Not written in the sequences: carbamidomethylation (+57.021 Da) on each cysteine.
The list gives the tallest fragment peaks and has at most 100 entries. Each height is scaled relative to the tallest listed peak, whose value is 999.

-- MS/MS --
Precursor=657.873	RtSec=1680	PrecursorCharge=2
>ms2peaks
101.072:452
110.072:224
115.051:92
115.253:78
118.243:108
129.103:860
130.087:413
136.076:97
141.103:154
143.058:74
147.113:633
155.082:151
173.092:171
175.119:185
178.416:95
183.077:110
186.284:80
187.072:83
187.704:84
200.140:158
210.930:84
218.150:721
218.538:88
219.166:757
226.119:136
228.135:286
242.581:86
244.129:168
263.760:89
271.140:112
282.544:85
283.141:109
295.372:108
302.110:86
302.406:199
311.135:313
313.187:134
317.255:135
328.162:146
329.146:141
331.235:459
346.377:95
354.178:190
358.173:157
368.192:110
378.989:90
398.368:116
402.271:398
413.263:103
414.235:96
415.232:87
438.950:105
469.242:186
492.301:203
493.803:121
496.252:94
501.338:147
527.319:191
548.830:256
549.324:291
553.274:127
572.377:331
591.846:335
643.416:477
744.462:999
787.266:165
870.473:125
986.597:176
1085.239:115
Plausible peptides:
* EAQK[+114.0429]TAAVALAK (prob. 99%)
PTMs: a diglycine remnant of ubiquitin on K4
Theoretical neutral mass: 1313.7303 Da
Protein: FHF complex subunit HOOK interacting protein 2A (FHIP2A, Q5W0V3)
Position in protein: 373-384
Species: Homo sapiens
Observed mass: 1313.731 Da
Order not shown by the fragments: E1-Q3
Annotated peaks: 101.072: imm(Q) | 129.103: y1-H2O | 130.087: y1-NH3 | 147.113: y1 | 173.092: a2 | 183.077: b2-H2O | 200.140: y2-H2O | 218.150: y2 | 226.119: internal TAA-H2O | 244.129: internal TAA | 311.135: b3-H2O | 313.187: internal AAVA | 329.146: b3 | 331.235: y3 | 402.271: y4 | 415.232: internal K[+114.0429]TA | 493.803: y9^2 | 501.338: y5 | 548.830: y10-H2O^2 | 549.324: y10-NH3^2 | 553.274: b4-H2O | 572.377: y6 | 643.416: y7 | 744.462: y8 | 986.597: y9

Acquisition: The sample comes from Homo sapiens. Lysis in SDC buffer, reduction/alkylation, trypsin/LysC digestion; basic reversed-phase fractionation into 96 fractions concatenated into pools; K-ε-GG antibody diGly enrichment; nanoLC (50 cm C18) on Q Exactive HF-X, DDA Top12 HCD for library. The sample: strain: U2OS; material: cells; treatment: MG132 (proteasome inhibitor); dose: 10 µM; time: 4 h; medium: DMEM with 10% fetal bovine serum; extract: diGly (K-ε-GG) antibody enrichment; fraction: pool P1. Peptides were generated by digestion with trypsin. Fragmented using HCD.